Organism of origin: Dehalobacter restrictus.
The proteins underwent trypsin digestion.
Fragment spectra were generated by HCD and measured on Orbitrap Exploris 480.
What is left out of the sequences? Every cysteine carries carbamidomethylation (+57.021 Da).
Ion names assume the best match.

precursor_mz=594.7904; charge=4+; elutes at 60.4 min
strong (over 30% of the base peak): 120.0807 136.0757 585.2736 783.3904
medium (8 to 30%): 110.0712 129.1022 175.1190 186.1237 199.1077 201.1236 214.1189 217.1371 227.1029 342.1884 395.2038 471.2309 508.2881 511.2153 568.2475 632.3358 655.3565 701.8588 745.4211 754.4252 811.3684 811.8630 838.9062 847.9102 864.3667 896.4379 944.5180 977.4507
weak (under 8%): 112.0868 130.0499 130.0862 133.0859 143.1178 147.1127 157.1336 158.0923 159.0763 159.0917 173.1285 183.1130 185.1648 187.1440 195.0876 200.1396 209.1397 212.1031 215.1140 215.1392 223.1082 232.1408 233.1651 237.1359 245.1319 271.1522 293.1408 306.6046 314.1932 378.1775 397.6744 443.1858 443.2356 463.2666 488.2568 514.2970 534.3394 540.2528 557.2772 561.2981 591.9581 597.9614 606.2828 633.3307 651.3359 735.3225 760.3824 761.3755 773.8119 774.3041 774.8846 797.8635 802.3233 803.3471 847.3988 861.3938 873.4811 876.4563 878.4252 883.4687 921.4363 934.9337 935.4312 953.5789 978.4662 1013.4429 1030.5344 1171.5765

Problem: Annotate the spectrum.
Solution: y1 (175.12) | y2 (232.14) | y3 (395.20) | y4 (508.29) | y5 (655.36) | y6 (754.43) | y7 (883.47) | y8 (1030.53) | y10++ (651.34) | y11++ (701.86) | y12++ (783.39) | y13++ (847.91) | y14++ (896.44) | y14+++ (597.96) | b2 (271.15) | b3 (342.19) | b4 (471.23) | b5 (585.27) | b5++ (293.14) | b7 (811.37) | b13++ (811.86) | b14++ (861.39) | b15++ (934.93) | y1-NH3 (158.09) | y2-NH3 (215.11) | y3-NH3 (378.18) | y12-NH3++ (774.88) | y13-H2O++ (838.91) | b5-NH3 (568.25) | b7-NH3++ (397.67) | b13-NH3++ (803.35) | a3 (314.19) | a4 (443.24) | a5 (557.28) | int PE-CO (199.11) | int NP (212.10) | int PE (227.10) | imm(R-NH3) (112.09) | imm(F) (120.08) | imm(Y) (136.08) | b15++ 13C (935.43)

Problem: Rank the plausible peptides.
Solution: RNAENPEYTDRFEVFIYGR
How sure: 0.99
Apparently also in the isolation window: MLAQLAADISR/2 at m/z 594.82, with b2 (245.13) | y5 (561.30) | y6 (632.34) | y7 (745.42) | y8 (873.48) | y9 (944.52)